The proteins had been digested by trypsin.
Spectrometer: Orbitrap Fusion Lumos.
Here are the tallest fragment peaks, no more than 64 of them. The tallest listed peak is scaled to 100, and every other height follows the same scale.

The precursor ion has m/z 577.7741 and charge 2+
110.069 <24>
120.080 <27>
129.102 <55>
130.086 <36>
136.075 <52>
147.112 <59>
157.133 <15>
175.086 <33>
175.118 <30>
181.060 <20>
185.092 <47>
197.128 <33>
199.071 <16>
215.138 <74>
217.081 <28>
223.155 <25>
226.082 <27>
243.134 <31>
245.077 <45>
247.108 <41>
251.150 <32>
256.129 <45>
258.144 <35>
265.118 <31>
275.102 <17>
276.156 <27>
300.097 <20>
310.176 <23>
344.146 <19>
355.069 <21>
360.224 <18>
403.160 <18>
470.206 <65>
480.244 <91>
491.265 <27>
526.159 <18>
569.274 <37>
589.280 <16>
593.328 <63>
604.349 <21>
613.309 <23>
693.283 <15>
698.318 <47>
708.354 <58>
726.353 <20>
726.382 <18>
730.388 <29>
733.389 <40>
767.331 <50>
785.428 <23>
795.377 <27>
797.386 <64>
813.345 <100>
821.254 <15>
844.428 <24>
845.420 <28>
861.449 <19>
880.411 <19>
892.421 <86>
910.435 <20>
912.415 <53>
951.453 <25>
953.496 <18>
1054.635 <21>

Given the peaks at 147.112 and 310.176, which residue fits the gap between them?
That is a gap of 163.064, so it matches tyrosine (Y) (residue mass 163.063).

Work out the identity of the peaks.
- y(1), 147.112
- y(2), 310.176
- y(3), 470.206
- y(4), 569.274
- y(5), 698.318
- y(6), 813.345
- y(7), 912.415
- b(2), 243.134
- y(1)-H2O, 129.102
- y(1)-NH3, 130.086
- a(2), 215.138
- internal VDE, 344.146
- imm(Y), 136.075

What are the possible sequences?
ELVDEVC[+57.0215]YK - very high

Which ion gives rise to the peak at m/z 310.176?
You are looking at y(2) at m/z 310.176, which corresponds to the last 2 residues (YK), charge 1+.

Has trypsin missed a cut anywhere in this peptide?
It has none.

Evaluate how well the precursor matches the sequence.
Theoretical m/z = 577.7735, thus error = +1.0 ppm.